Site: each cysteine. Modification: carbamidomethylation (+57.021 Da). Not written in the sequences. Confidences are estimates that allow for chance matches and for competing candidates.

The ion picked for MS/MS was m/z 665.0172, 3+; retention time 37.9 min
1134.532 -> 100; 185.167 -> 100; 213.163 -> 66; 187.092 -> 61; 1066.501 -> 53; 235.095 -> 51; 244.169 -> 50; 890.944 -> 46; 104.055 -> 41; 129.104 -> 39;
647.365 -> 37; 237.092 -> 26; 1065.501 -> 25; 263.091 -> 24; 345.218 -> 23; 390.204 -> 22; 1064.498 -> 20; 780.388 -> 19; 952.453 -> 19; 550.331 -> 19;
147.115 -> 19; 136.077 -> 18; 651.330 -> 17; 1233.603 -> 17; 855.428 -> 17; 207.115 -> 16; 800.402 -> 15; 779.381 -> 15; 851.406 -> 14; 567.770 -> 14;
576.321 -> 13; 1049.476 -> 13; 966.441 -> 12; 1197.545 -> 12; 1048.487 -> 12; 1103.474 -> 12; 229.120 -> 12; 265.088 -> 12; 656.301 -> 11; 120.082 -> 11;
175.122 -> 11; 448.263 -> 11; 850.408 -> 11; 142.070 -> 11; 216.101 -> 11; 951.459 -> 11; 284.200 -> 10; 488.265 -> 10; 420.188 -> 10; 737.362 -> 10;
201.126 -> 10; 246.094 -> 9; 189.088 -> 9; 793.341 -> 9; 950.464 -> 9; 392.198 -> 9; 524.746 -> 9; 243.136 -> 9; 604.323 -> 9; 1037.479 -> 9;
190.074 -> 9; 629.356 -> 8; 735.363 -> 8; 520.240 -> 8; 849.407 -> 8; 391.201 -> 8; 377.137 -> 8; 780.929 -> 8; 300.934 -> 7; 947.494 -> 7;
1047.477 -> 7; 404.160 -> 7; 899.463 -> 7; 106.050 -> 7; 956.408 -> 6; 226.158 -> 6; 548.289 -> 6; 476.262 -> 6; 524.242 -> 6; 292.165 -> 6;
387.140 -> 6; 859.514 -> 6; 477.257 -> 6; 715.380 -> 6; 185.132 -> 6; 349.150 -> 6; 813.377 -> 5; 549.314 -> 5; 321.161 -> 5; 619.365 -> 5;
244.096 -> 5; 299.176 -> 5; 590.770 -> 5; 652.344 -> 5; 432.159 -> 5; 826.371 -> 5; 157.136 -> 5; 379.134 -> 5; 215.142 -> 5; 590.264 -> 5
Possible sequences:
1) VLAGAGYKVPAGEEYQNAR (99%)
Molecular formula: C88H137N25O28 | Theoretical neutral mass: 1992.0065 Da | Mass error: +11.7 ppm | Explained intensity: 30% | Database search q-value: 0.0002 | Source protein: Glutathione biosynthesis bifunctional protein GshAB (gshAB, A0AAW9KDN7) | Species: Carnobacterium maltaromaticum | Neutral mass: 1992.030 Da | Residues the ladder does not order: G4-K8, G12-E14, Q16-A18
Peak identities: 1134.532 [y10], 185.167 [a2], 213.163 [b2], 890.944 [y17++], 136.077 [imm(Y)], 651.330 [y5], 1233.603 [y11], 855.428 [y16++], 567.770 [y10++], 966.441 [y8], 175.122 [y1], 448.263 [int GYKV], 284.200 [b3], 488.265 [y4], 1037.479 [y9], 947.494 [y18++], 859.514 [b9]

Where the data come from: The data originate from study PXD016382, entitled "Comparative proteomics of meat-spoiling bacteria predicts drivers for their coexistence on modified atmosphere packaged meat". Experimental condition: material: bacterial cells; medium: meat simulation medium; time: exponential growth phase. Digestion was done with trypsin. Fragment spectra were generated by HCD and measured on Q Exactive HF-X.